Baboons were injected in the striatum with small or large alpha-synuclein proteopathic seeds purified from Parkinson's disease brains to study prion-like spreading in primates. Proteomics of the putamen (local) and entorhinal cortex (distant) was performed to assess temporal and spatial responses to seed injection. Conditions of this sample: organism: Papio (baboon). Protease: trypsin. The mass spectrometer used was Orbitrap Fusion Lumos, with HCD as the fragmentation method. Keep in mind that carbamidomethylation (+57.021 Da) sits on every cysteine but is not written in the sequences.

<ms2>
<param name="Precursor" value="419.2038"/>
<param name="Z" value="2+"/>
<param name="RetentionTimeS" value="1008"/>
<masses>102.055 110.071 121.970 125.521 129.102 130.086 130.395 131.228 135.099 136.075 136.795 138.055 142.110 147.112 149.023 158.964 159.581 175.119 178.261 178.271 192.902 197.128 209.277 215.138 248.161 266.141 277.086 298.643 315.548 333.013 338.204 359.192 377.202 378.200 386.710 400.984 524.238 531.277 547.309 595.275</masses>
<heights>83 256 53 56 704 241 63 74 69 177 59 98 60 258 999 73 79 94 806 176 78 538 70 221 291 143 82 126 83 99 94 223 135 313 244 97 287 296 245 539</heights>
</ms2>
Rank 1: ELAM(+15.99)ETK (prob. 0.99)
Molecular formula: C34H60N8O14S; Monoisotopic mass: 836.3950 Da; Precursor mass error: -2.3 ppm; Backbone bonds with an ion: 5 of 6; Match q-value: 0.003; Protein match: Vesicle-fusing ATPase (NSF, A0A2I3NC04); Neutral mass: 836.393 Da
Fragment assignments:
  147.11 y1 +K
  248.16 y2 +T
  377.20 y3 +E
  524.24 y4 +M(+15.99)
  595.28 y5 +A
  129.10 y1-H2O
  130.09 y1-NH3
  359.19 y3-H2O
  531.28 y5-CH4SO
  102.06 a1
  215.14 a2